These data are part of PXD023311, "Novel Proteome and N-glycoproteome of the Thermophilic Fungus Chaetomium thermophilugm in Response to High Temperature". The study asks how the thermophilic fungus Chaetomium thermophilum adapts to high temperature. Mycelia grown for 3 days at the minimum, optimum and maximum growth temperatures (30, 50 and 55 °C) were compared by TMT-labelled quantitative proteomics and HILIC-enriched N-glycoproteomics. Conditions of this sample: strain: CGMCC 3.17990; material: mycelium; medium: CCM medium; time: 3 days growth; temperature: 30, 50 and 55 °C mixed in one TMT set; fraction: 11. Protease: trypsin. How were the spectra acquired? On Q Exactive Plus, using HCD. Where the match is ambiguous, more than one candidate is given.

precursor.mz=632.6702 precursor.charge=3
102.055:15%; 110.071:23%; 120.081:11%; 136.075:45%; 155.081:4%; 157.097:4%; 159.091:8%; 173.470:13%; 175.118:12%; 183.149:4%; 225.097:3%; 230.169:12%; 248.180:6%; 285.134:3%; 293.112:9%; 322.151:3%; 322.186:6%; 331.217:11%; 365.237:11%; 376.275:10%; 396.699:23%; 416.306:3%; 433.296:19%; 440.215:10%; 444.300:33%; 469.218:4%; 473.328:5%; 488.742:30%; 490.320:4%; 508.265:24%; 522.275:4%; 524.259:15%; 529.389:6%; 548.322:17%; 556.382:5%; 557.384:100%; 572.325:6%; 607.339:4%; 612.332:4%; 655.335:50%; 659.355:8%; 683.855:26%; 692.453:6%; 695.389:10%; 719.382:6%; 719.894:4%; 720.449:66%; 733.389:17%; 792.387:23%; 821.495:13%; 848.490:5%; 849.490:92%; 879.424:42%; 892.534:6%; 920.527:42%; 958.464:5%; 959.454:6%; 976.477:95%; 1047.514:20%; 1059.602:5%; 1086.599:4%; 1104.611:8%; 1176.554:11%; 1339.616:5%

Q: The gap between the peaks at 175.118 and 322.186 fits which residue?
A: For a gap of 147.068, the match is phenylalanine (F), with residue mass 147.068.

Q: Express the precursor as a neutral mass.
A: Computed: 1894.989 Da. Method: (m/z − 1.00728) × 3.

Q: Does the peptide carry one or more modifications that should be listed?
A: Yes, the following: a TMT 6/10/11-plex tag on the N-terminus.

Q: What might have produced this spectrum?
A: [+229.1629]-TLLYEAPSHFWFR
Estimated confidence: secure

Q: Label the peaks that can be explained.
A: y1 (175.118) | y2 (322.186) | y3 (508.265) | y4 (655.335) | y5 (792.387) | y5^2 (396.699) | y6 (879.424) | y6^2 (440.215) | y7 (976.477) | y7^2 (488.742) | y8 (1047.514) | y8^2 (524.259) | y9 (1176.554) | y10 (1339.616) | b1 (331.217) | b2 (444.300) | b3 (557.384) | b4 (720.449) | b5 (849.490) | b6 (920.527) | b8 (1104.611) | y7-H2O (958.464) | y7-NH3 (959.454) | b8-H2O (1086.599) | b9-H2O^2 (612.332) | a2 (416.306) | a3 (529.389) | a4 (692.453) | a5 (821.495) | a6 (892.534) | int. SH (225.097) | int. HF (285.134) | int. YE (293.112) | int. PSH (322.151) | int. PSHF (469.218) | immonium E (102.055) | immonium H (110.071) | immonium F (120.081) | immonium Y (136.075) | immonium W (159.091) | cleaved tag (230.169)

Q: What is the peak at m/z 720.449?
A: You are looking at b4 at m/z 720.449, which corresponds to the first 4 residues (TLLY), charge 1+.

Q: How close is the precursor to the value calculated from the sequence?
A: Compared with the calculated m/z (632.6717), the error amounts to -2.4 ppm.